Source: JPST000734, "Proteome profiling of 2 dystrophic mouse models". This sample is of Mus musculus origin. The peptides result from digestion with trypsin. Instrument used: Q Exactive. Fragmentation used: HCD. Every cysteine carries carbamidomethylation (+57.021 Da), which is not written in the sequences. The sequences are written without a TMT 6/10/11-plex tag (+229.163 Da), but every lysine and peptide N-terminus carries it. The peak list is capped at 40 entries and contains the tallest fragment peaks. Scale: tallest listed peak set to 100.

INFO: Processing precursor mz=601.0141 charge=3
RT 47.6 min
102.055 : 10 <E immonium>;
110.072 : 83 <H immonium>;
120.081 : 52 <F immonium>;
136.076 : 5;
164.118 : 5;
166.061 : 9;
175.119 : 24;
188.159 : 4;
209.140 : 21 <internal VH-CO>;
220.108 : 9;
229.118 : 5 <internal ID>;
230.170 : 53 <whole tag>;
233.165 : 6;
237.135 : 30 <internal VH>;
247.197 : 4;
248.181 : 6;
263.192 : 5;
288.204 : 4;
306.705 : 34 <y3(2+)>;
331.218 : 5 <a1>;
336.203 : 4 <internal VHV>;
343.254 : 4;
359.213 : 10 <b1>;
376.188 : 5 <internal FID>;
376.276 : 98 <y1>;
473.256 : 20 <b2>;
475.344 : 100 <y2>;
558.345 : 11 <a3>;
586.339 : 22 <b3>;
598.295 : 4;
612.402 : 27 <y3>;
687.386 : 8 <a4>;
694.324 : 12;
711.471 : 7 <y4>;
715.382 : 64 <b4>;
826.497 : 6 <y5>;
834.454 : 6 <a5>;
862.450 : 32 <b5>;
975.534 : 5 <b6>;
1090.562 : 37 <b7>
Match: ENLEFIDVHVK
P(correct): 0.99
Other candidates: none
Molecular formula: C77[13C]8H135N17[15N]2O23
Mass error: +1.0 ppm
Matched intensity: 88%
Bonds covered: 10 of 10
Protein match: Leukocyte elastase inhibitor A (Serpinb1a, Q9D154)
Species: Mus musculus
Measured neutral mass: 1800.020 Da